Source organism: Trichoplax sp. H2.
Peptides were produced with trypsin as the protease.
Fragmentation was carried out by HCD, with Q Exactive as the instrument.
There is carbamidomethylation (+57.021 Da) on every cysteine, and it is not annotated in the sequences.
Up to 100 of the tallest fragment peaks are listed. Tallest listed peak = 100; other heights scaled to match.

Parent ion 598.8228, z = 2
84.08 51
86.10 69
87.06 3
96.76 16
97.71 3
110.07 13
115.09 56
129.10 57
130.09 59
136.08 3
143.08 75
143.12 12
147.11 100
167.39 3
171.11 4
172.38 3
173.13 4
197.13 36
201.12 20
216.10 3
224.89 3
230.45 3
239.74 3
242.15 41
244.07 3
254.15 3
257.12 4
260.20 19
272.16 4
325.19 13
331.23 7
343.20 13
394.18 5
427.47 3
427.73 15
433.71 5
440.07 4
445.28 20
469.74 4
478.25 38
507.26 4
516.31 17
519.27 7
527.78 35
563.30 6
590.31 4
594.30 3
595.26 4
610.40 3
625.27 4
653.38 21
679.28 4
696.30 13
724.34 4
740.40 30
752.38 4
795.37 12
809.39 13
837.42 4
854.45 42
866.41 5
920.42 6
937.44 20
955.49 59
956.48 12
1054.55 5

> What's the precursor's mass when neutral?
A neutral mass of 1195.631 Da follows from (m/z − 1.00728) × 2.

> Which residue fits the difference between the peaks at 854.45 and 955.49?
They sit 101.04 apart, and that matches threonine (T) (residue mass 101.05).

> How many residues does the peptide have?
12 residues long.

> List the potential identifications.
- AAVTNSHANAIK (confidence 99%)

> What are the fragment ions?
147.11 -> y1, 143.08 -> b2, 86.10 -> imm. L/I, 130.09 -> y1-NH3, 955.49 -> y9, 129.10 -> y1-H2O, 115.09 -> a2, 84.08 -> imm. K-NH3, 854.45 -> y8, 242.15 -> b3, 478.25 -> y9^2, 527.78 -> y10^2, 740.40 -> y7, 653.38 -> y6, 201.12 -> int(VT), 937.44 -> b10, 445.28 -> y4, 260.20 -> y2, 516.31 -> y5, 427.73 -> y8^2, 343.20 -> b4, 110.07 -> imm. H, 325.19 -> b4-H2O, 143.12 -> int(AV-CO), 519.27 -> y10-NH3^2, 331.23 -> y3, 563.30 -> y11^2, 920.42 -> b10-NH3, 433.71 -> b9^2, 866.41 -> b9, 394.18 -> int(HANA), 171.11 -> int(AV), 469.74 -> y9-NH3^2, 590.31 -> parent-NH3^2, 837.42 -> y8-NH3, 272.16 -> int(AVT), 173.13 -> int(VT-CO), 257.12 -> int(ANA), 216.10 -> int(TN), 87.06 -> imm. N, 254.15 -> int(AVT-H2O)

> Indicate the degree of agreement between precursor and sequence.
The error is +0.1 ppm, given a calculated m/z of 598.8227.